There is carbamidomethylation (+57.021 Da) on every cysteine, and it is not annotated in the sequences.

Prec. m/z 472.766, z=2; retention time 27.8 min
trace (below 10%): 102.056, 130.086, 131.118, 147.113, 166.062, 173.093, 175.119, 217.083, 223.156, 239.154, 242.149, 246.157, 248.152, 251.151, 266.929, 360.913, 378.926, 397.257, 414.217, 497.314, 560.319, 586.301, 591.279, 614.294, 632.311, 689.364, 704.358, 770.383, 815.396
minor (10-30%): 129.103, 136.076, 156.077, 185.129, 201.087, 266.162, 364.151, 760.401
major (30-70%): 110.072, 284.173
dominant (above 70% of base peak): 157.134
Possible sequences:
1) AIAEYIHK [0.99]
Mods: none
Calculated mass: 943.5127 Da
Bonds covered: 6 of 7
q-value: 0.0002
Protein match: F420-0--gamma-glutamyl ligase (FUT82_04200, A0A0B7GWU1)
Residues whose order the peaks leave open: A1-I2
Ions assigned: 157.134 a(2), 110.072 immonium H, 284.173 y(2), 760.401 y(6), 266.162 y(2)-18, 136.076 immonium Y, 185.129 b(2), 364.151 internal-AEY, 201.087 internal-AE, 129.103 y(1)-18, 560.319 y(4), 147.113 y(1), 397.257 y(3), 130.086 y(1)-17, 251.151 internal-IH, 173.093 internal-AE-28, 689.364 y(5), 414.217 internal-YIH, 102.056 immonium E, 223.156 internal-IH-28

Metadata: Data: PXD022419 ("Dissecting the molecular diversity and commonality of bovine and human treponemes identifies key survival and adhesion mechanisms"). The sample: material: cell pellet. The proteins underwent trypsin digestion. Data were collected on Q Exactive.